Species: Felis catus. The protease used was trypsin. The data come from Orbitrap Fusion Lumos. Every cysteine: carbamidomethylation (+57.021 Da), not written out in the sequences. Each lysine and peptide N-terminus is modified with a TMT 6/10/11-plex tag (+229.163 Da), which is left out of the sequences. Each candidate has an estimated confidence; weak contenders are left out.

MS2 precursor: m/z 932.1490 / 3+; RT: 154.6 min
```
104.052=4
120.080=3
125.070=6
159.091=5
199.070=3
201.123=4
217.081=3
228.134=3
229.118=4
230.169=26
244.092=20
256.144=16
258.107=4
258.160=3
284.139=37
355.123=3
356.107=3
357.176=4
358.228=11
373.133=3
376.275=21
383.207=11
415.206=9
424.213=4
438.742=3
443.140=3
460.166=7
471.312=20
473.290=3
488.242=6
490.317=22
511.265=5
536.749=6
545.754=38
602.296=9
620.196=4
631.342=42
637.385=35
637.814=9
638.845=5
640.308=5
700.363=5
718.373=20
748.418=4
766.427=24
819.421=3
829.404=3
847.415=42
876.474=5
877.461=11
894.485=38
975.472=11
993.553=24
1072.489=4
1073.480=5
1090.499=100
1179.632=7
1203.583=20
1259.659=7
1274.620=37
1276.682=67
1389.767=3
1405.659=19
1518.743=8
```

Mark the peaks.
mz,ion
376.275,y1 +K
490.317,y2 +N
637.385,y3 +F
766.427,y4 +E
894.485,y5 +Q
993.553,y6 +V
1179.632,y7 +W
1276.682,y8 +P
638.845,y8++
1389.767,y9 +L
358.228,b1 +Q
471.312,b2 +L
631.342,b3 +C
718.373,b4 +S
847.415,b5 +E
975.472,b6 +Q
1090.499,b7 +D
1203.583,b8 +L
1274.620,b9 +A
1405.659,b10 +M
1518.743,b11 +L
473.290,y2-NH3
748.418,y4-H2O
876.474,y5-H2O
877.461,y5-NH3
438.742,y5-H2O++
1259.659,y8-NH3
700.363,b4-H2O
829.404,b5-H2O
1072.489,b7-H2O
1073.480,b7-NH3
819.421,a5
199.070,internal-SE-H2O
201.123,internal-DL-CO
217.081,internal-SE
228.134,internal-VQ
229.118,internal-DL
244.092,internal-QD
256.144,internal-PW-CO
258.107,internal-EQ
284.139,internal-PW
355.123,internal-EQD-H2O
357.176,internal-QDL
373.133,internal-EQD
383.207,internal-PWV
460.166,internal-SEQD
511.265,internal-PWVQ
640.308,internal-PWVQE
104.052,Imm-M
120.080,Imm-F
159.091,Imm-W
230.169,whole tag

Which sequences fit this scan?
QLCSEQDLAMLPWVQEFNK
Confidence in the match: almost certain, 99%

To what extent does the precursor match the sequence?
theoretical_mz=932.1485; error=+0.6 ppm.

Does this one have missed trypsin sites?
No missed sites.